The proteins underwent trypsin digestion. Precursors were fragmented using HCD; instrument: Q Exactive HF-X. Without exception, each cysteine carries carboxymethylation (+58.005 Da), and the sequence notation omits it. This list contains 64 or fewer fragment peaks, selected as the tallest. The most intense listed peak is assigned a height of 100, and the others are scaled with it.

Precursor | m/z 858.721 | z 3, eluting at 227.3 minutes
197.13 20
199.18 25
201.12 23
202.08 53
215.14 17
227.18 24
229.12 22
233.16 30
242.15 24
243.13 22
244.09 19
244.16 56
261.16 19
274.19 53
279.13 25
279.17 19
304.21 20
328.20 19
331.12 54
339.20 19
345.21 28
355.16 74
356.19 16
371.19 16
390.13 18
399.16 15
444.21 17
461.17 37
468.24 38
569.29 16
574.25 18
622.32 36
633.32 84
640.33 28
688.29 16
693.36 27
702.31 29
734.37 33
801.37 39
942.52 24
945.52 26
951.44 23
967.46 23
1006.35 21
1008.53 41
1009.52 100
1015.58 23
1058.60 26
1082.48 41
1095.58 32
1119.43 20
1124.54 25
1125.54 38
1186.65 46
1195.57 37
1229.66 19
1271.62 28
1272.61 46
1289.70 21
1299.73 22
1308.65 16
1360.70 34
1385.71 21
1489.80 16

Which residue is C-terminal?
K = lysine.

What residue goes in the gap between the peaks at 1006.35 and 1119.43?
Here the gap is 113.08, a match for leucine or isoleucine (L/I) with its residue mass of 113.08.

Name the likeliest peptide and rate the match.
NECTEWGQIFILDCLANYTPK
Confidence in the match: confident

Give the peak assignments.
244.16 y2, 1082.48 y9, 1195.57 y10, 622.32 y5, 345.21 y3, 693.36 y6, 967.46 y8, 1006.35 b8, 1119.43 b9, 244.09 b2, 1308.65 y11

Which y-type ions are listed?
y2, y3, y5, y6, y8, y9, y10 and y11.

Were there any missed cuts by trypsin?
There are none.

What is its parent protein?
AP complex subunit beta (AP1B1, F7BKJ4, Callithrix jacchus), residues 225 to 245.

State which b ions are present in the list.
b2, b8 and b9.